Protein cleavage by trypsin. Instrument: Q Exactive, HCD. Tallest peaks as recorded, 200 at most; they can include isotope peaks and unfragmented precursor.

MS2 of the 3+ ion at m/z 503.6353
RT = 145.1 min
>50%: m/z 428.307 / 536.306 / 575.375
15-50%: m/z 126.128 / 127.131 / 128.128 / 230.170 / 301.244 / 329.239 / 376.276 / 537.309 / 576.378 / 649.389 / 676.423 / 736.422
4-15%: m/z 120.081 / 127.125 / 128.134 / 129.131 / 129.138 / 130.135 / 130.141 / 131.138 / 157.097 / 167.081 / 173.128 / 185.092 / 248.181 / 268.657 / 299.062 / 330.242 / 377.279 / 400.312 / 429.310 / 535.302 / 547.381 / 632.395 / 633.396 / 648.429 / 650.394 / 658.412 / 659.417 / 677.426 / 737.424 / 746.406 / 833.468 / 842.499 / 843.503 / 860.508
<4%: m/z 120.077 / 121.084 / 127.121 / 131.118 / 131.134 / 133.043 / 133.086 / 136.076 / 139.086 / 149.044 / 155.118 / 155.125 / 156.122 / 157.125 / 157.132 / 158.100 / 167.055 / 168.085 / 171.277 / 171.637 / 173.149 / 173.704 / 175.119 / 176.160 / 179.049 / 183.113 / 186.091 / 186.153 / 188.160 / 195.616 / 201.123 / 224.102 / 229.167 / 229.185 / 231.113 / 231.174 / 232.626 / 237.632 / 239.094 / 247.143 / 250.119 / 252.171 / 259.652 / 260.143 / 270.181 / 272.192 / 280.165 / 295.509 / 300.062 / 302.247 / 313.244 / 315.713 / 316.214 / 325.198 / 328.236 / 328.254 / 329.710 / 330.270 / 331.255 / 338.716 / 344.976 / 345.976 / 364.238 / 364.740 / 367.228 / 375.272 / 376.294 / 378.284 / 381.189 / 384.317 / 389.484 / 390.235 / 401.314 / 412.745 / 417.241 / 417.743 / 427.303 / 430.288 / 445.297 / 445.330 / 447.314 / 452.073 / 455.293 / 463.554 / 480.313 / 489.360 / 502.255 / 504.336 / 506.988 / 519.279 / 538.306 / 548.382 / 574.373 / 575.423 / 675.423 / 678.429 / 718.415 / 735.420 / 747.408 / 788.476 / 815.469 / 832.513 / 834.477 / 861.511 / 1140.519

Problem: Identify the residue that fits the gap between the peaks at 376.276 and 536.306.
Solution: The match is cysteine (C) with carbamidomethylation: gap 160.030, residue mass 160.031.

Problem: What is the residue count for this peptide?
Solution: Its length is 9 residues.

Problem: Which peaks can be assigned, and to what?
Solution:
y1 376.276
y2 536.306
y2++ 268.657
y3 649.389
y3++ 325.198
y4 736.422
y5 833.468
y5++ 417.241
b1 329.239
b2 428.307
b3 575.375
b4 676.423
b6 860.508
y2-NH3 519.279
y2-NH3++ 260.143
y4-H2O 718.415
y5-H2O 815.469
b4-H2O 658.412
b6-H2O 842.499
a1 301.244
a2 400.312
a3 547.381
a4 648.429
a6 832.513
internal-PS-CO 157.097
internal-PS-H2O 167.081
internal-SI-CO 173.128
internal-SI-H2O 183.113
internal-PS 185.092
internal-SI 201.123
internal-VF 247.143
Imm-F 120.081
Imm-C(cam) 133.043
whole tag 230.170
tag reporter 126.128
tag reporter 127.121
tag reporter 127.125
tag reporter 127.131
tag reporter 128.128
tag reporter 128.134
tag reporter 129.131
tag reporter 129.138
tag reporter 130.135
tag reporter 130.141
tag reporter 131.134
tag reporter 131.138
Imm-F isotope 121.084
internal-PS-CO isotope 158.100
internal-PS-H2O isotope 168.085
whole tag isotope 231.174
a1 isotope 302.247
b1 isotope 330.242
y1 isotope 377.279
y1 2nd isotope 378.284
a2 isotope 401.314
y5++ isotope 417.743
b2 isotope 429.310
y2 isotope 537.309
a3 isotope 548.382
b3 isotope 576.378
y3 isotope 650.394
b4-H2O isotope 659.417
b4 isotope 677.426
b4 2nd isotope 678.429
y4 isotope 737.424
y5 isotope 834.477
b6-H2O isotope 843.503
b6 isotope 861.511

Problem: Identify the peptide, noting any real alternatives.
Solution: [+229.1629]-VVFTPSIC[+57.0215]K[+229.1629] (confidence 0.99)